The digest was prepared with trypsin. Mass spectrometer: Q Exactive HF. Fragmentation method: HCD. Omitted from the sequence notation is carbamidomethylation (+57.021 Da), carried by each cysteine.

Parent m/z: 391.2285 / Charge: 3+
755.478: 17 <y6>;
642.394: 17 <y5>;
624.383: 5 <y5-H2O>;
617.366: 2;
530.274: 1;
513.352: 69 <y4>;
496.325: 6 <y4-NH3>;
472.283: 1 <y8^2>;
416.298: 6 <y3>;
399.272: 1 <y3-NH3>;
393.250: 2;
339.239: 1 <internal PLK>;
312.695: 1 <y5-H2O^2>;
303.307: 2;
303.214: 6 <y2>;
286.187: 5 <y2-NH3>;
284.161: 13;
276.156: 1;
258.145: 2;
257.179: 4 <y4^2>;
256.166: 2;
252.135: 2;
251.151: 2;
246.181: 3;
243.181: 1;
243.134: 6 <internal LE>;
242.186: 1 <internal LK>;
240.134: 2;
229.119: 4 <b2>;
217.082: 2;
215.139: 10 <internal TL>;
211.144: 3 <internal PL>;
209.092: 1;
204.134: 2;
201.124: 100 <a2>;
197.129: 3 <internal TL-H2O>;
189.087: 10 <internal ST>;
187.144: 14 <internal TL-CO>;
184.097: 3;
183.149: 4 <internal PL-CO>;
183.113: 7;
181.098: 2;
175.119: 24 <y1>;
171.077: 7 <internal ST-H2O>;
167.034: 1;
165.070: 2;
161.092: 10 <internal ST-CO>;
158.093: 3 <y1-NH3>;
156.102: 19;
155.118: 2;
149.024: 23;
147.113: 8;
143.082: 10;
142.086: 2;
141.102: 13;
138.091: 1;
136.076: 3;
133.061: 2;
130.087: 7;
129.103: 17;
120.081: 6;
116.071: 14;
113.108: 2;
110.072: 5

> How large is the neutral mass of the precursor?
The m/z less the proton mass (1.00728), all multiplied by 3, is 1170.664 Da.

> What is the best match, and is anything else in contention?
1) DISTLEPLKR | 0.99

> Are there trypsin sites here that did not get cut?
1; cleavage was missed after K9.

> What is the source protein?
Acidic leucine-rich nuclear phosphoprotein 32 family member B (Anp32b, Q9EST5), residues 102 to 111.

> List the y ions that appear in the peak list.
y1, y2, y3, y4, y5, y6 and y8.